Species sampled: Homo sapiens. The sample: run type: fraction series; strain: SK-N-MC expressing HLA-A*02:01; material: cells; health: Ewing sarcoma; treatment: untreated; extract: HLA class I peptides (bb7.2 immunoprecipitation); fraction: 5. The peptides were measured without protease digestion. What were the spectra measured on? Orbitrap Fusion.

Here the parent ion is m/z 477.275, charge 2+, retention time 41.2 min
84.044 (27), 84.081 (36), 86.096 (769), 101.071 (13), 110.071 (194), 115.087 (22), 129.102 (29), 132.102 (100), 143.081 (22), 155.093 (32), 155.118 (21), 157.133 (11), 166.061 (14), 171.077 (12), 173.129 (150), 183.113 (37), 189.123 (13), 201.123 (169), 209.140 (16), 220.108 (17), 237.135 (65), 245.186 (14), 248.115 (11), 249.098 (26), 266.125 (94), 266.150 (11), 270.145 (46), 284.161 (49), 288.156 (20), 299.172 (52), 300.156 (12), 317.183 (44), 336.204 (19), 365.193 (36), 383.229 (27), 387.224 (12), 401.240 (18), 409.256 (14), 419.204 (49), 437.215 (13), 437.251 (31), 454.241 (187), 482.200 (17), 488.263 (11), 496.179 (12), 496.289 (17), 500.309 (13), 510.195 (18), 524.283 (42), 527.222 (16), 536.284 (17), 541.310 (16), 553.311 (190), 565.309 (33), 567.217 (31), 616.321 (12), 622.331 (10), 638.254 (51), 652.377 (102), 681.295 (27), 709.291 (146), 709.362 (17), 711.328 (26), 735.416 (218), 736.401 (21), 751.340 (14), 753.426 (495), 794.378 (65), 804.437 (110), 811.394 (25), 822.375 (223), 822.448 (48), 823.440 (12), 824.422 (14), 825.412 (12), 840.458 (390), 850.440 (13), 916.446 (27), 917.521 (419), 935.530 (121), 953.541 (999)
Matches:
1. ISTVVHQGL (prob. 99%)
Chemical formula: C42H72N12O13; Theoretical neutral mass: 952.5342 Da; Protein: DNA-dependent protein kinase catalytic subunit (PRKDC, P78527); Position in protein: 479-487; Protein's organism: Homo sapiens
Identified fragments: imm Q-17 at 84.044, imm L/I at 86.096, imm Q at 101.071, imm H at 110.071, y1 at 132.102, a2 at 173.129, b2-18 at 183.113, y2 at 189.123, b2 at 201.123, internal VH-28 at 209.140, internal VH at 237.135, internal HQ at 266.125, internal STV-18 at 270.145, b3-18 at 284.161, internal STV at 288.156, y3-18 at 299.172, y3-17 at 300.156, y3 at 317.183, internal VVH at 336.204, internal VHQ at 365.193, b4-18 at 383.229, internal STVV at 387.224, b4 at 401.240, y4-17 at 437.215, internal TVVH at 437.251, y4 at 454.241, b5 at 500.309, y5-17 at 536.284, y5 at 553.311, y6 at 652.377, y7-18 at 735.416, y7-17 at 736.401, y7 at 753.426, b8-18 at 804.437, b8 at 822.448, y8 at 840.458, parent at 953.541